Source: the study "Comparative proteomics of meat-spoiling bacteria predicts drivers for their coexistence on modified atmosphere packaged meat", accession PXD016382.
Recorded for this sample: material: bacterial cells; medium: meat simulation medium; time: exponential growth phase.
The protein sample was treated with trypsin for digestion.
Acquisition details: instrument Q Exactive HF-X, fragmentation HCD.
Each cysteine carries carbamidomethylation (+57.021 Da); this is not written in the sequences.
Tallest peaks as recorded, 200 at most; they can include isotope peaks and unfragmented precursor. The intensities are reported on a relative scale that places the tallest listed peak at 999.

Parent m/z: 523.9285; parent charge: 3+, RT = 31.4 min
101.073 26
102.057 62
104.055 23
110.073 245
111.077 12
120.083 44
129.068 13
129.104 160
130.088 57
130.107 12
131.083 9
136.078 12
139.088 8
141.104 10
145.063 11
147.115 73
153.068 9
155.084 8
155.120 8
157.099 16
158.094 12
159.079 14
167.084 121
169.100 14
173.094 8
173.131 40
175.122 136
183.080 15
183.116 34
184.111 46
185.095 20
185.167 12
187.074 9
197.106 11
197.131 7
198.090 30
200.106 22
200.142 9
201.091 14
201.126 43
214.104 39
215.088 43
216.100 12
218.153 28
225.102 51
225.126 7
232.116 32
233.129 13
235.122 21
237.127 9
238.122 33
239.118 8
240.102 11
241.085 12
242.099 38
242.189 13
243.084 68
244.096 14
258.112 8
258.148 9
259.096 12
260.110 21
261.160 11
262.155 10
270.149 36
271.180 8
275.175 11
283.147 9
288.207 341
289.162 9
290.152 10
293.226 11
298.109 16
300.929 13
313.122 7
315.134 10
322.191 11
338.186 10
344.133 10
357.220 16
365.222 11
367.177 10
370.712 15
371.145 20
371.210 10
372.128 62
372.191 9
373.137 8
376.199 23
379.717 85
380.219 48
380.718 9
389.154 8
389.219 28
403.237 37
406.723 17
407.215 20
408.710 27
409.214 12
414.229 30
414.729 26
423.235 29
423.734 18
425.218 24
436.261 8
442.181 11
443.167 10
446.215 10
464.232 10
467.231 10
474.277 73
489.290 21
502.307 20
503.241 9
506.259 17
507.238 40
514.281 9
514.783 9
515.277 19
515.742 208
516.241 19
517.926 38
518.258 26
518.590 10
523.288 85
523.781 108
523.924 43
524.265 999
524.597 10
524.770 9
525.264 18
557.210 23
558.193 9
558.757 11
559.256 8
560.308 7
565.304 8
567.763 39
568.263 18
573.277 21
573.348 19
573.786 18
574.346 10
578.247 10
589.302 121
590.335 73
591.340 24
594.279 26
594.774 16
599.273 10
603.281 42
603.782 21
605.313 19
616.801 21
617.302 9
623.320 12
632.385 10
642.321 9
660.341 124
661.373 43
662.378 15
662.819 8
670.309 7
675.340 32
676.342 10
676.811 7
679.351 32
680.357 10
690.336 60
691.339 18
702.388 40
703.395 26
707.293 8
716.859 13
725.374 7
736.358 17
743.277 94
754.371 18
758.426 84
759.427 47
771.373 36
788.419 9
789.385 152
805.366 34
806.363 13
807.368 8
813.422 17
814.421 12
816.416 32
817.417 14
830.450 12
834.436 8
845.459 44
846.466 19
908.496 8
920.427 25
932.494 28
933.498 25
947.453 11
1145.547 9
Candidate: HSLSPTMHNEAFAK
ID confidence: 99%
Molecular formula: C68H104N20O21S
Calculated mass: 1568.7406 Da
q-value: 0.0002
Observed mass: 1568.764 Da
Annotated peaks:
* 102.057 = imm(E)
* 104.055 = imm(M)
* 110.073 = imm(H)
* 111.077 = imm(H) M+1
* 120.083 = imm(F)
* 129.104 = y(1)-H2O
* 130.088 = y(1)-NH3
* 130.107 = y(1)-H2O M+1
* 147.115 = y(1)
* 183.116 = y(3)++
* 197.106 = a(2)
* 200.142 = y(2)-H2O
* 201.126 = y(2)-NH3
* 218.153 = y(2)
* 225.102 = b(2)
* 290.152 = int AFA
* 315.134 = int NEA
* 338.186 = b(3)
* 365.222 = y(3)
* 407.215 = b(4)-H2O
* 408.710 = y(7)++
* 409.214 = y(7)++ M+1
* 425.218 = b(4)
* 436.261 = y(4)
* 446.215 = b(8)++
* 503.241 = b(9)++
* 517.926 = parent-H2O+++
* 518.258 = parent-H2O+++ M+1
* 518.590 = parent-H2O+++ M+2
* 558.757 = b(10)-H2O++
* 559.256 = b(10)-H2O++ M+1
* 565.304 = y(5)
* 567.763 = b(10)++
* 568.263 = b(10)++ M+1
* 573.277 = y(10)++
* 594.279 = b(11)-H2O++
* 603.281 = b(11)++
* 603.782 = b(11)++ M+1
* 605.313 = b(6)-H2O
* 616.801 = y(11)++
* 617.302 = y(11)++ M+1
* 623.320 = b(6)
* 676.811 = b(12)++
* 679.351 = y(6)
* 680.357 = y(6) M+1
* 716.859 = y(13)++
* 736.358 = b(7)-H2O
* 754.371 = b(7)
* 816.416 = y(7)
* 817.417 = y(7) M+1
* 947.453 = y(8)
* 1145.547 = y(10)
Likely also present: QMEADADIR/2 at m/z 524.75, with y(1) 175.122, b(2) 260.110, y(2) 288.207, b(3) 389.154, y(3) 403.237, y(4) 474.277, y(5) 589.302, y(6) 660.341, y(7) 789.385, y(8) 920.427